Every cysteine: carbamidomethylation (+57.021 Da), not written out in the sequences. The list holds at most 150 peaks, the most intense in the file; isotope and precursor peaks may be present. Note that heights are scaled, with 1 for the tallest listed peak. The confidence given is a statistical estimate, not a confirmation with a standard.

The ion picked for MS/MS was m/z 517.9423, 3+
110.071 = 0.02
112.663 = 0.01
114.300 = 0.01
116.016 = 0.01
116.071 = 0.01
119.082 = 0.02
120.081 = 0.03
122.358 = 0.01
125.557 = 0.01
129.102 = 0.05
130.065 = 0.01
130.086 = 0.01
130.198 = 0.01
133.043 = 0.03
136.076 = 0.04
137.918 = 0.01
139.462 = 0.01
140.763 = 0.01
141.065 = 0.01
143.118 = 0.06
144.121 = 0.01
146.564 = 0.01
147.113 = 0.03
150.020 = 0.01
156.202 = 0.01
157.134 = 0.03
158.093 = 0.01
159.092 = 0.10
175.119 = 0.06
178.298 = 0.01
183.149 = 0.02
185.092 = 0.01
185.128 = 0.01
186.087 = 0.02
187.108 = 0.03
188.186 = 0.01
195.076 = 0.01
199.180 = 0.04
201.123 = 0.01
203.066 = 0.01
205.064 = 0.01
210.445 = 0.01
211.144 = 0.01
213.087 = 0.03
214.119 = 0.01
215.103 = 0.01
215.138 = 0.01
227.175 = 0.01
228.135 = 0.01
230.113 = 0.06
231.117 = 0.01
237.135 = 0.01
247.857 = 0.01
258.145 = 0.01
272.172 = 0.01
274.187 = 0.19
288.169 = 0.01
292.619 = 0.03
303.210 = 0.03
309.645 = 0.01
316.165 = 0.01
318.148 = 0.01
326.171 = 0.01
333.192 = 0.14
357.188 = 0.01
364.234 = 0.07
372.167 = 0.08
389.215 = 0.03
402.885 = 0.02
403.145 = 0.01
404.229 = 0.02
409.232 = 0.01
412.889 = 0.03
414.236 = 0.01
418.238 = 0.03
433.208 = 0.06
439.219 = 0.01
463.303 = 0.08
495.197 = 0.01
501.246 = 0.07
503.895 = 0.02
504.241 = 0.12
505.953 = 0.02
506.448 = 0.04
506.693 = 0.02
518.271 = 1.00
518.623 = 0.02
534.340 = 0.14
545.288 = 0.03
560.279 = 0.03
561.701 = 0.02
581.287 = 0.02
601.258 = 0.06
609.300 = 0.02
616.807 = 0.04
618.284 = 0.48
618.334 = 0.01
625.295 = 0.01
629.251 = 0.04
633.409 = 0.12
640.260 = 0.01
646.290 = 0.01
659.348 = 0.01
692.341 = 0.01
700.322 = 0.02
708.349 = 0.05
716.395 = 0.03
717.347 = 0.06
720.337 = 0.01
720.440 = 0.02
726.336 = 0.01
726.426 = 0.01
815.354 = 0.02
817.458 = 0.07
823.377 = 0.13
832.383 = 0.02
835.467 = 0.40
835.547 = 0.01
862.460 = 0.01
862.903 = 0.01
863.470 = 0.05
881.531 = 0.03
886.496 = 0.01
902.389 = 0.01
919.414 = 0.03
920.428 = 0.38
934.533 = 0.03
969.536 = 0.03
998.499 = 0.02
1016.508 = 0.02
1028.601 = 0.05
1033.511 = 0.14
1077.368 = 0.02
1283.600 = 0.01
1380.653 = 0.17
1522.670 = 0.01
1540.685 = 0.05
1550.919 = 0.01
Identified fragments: 175.119 (y1 +R), 274.187 (y2 +V), 389.215 (y3 +D), 504.241 (y4 +D), 618.284 (y5 +N), 309.645 (y5++), 717.347 (y6 +V), 832.383 (y7 +D), 919.414 (y8 +S), 227.175 (b2 +LL), 364.234 (b3 +H), 463.303 (b4 +V), 534.340 (b5 +A), 633.409 (b6 +V), 720.440 (b7 +S), 835.467 (b8 +D), 418.238 (b8++), 934.533 (b9 +V), 158.093 (y1-NH3), 601.258 (y5-NH3), 700.322 (y6-NH3), 815.354 (y7-NH3), 902.389 (y8-NH3), 817.458 (b8-H2O), 409.232 (b8-H2O++), 199.180 (a2), 187.108 (int(VS)), 203.066 (int(SD)), 214.119 (int(VN)), 215.103 (int(DV)), 237.135 (int(HV)), 258.145 (int(AVS)), 110.071 (immonium H)
Proposed sequence: LLHVAVSDVNDDVR
Match confidence: 99%
PTMs: none
Formula: C66H110N20O23
Mass error: -0.1 ppm
Backbone bonds with an ion: 12 of 13
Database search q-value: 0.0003
Source protein: 26S proteasome non-ATPase regulatory subunit 1 (PSMD1, Q99460)
Organism: Homo sapiens
Measured neutral mass: 1550.805 Da

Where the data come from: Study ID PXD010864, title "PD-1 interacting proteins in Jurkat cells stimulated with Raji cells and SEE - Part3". The sample analysed here came from Homo sapiens. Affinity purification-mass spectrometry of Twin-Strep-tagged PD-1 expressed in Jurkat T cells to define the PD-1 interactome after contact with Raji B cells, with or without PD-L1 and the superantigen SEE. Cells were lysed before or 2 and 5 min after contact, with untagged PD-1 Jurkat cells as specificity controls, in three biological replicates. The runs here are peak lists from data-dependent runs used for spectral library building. Recorded for this sample: strain: Jurkat T cells with Raji B cells; material: cell lysate; extract: Strep-Tactin affinity purification of PD-1 complexes. Digested with trypsin. Instrument for these spectra: Orbitrap Fusion Lumos. Note that fragments of known charge are reported as if singly charged.